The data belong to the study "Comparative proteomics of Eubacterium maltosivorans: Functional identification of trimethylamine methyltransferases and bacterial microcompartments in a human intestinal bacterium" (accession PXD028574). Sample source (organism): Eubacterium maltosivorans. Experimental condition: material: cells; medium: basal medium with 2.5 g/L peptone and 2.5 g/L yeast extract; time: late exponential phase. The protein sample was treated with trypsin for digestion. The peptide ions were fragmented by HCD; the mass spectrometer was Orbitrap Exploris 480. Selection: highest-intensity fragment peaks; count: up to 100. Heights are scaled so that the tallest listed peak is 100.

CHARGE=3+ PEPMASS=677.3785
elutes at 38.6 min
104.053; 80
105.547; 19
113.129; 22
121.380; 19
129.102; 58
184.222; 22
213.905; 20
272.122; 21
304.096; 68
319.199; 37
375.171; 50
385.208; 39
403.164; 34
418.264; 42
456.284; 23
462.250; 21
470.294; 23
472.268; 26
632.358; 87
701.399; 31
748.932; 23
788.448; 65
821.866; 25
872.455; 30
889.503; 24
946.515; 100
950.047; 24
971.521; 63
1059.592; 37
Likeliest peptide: MGDVIIKDVLGTGVDVVATK 99%
Molecular formula: C89H156N22O29S; Calculated monoisotopic mass: 2029.1129 Da; Precursor error: +0.4 ppm; Matched intensity: 85%; Cleavages seen: 12 of 19; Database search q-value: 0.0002; Taxon: Eubacterium maltosivorans; Precursor neutral mass: 2029.114 Da; Order not shown by the fragments: G2-D3, K7-D8, G13-V14, D15-V16, A18-K20
Explained peaks: imm M = 104.053, y1-H2O = 129.102, int GDV = 272.122, b3 = 304.096, y3 = 319.199, a4 = 375.171, int GDVI = 385.208, b4 = 403.164, y4 = 418.264, int IKDV = 456.284, int IIKD = 470.294, y6 = 632.358, y14²⁺ = 701.399, y15-H2O²⁺ = 748.932, y8 = 788.448, b8 = 872.455, y9 = 889.503, y10 = 946.515, y19²⁺ = 950.047, b9 = 971.521, y11 = 1059.592